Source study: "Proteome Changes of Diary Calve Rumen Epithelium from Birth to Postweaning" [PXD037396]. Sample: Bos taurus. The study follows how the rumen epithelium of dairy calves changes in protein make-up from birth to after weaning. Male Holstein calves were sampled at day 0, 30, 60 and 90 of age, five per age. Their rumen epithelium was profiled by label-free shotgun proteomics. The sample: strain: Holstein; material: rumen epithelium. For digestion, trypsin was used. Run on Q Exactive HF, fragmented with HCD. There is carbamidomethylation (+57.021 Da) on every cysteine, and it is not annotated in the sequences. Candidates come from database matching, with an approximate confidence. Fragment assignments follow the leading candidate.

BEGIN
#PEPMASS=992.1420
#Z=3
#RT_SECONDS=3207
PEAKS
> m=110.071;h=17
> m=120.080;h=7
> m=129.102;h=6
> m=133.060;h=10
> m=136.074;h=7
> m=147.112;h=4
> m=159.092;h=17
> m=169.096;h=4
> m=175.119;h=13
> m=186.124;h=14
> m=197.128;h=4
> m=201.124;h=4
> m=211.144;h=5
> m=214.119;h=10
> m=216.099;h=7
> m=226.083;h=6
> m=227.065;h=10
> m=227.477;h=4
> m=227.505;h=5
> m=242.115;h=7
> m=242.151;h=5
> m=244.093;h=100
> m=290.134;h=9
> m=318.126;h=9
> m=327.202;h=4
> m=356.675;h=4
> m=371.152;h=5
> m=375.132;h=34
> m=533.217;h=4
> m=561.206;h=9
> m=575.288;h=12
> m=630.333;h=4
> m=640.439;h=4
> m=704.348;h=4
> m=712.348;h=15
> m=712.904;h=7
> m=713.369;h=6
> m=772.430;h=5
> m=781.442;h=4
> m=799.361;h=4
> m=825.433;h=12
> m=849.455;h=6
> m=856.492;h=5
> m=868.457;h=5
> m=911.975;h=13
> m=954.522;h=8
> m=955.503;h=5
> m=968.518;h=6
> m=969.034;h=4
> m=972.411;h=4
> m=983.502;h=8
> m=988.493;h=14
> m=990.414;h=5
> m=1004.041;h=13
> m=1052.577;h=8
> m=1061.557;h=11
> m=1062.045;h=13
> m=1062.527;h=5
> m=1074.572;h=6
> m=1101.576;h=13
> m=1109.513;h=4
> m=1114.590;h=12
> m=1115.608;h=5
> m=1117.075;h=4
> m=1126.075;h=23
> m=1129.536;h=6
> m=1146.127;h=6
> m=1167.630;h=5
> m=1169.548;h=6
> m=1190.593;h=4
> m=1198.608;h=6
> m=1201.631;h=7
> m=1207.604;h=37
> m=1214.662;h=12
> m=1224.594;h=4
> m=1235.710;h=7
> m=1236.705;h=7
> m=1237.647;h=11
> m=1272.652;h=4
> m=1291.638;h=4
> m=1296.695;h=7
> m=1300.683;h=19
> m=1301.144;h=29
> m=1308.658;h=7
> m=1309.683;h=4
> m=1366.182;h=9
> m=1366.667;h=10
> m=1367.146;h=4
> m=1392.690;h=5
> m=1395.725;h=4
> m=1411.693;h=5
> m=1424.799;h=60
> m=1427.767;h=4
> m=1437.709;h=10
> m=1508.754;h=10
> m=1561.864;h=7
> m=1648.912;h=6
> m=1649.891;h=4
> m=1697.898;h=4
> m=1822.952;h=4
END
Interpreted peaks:
- 110.07: imm. H
- 136.07: imm. Y
- 159.09: imm. W
- 175.12: y1
- 201.12: internal LS
- 211.14: internal PI
- 216.10: a2
- 226.08: b2-H2O
- 227.07: b2-NH3
- 244.09: b2
- 290.13: internal MW-CO
- 318.13: internal MW
- 356.68: y7^2+
- 375.13: b3
- 533.22: a4
- 561.21: b4
- 575.29: y6
- 712.35: y7
- 712.90: y13^2+
- 772.43: y14-H2O^2+
- 825.43: y8
- 868.46: y16^2+
- 911.98: y17^2+
- 968.52: y18^2+
- 988.49: y9
- 1004.04: y19^2+
- 1061.56: y20^2+
- 1101.58: y10
- 1117.08: y21-H2O^2+
- 1126.08: y21^2+
- 1198.61: y22-H2O^2+
- 1207.60: y22^2+
- 1214.66: y11
- 1291.64: y23-H2O^2+
- 1366.18: y24^2+
- 1424.80: y13
- 1561.86: y14
- 1822.95: y17
Match: DQMWYEDALSSSHPIILYLHGNAGTR
Match confidence: 99%
Modified residues: none; Precursor mass error: -1.3 ppm; Intensity explained: 57%; Bond coverage: 18 of 25; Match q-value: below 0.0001; Source protein: Lysophosphatidylserine lipase ABHD12 (ABHD12, Q08DW9); Protein positions: 156-181; Precursor neutral mass: 2973.404 Da; Stretches of unproven order: D1-Q2, P14-I15, G21-T25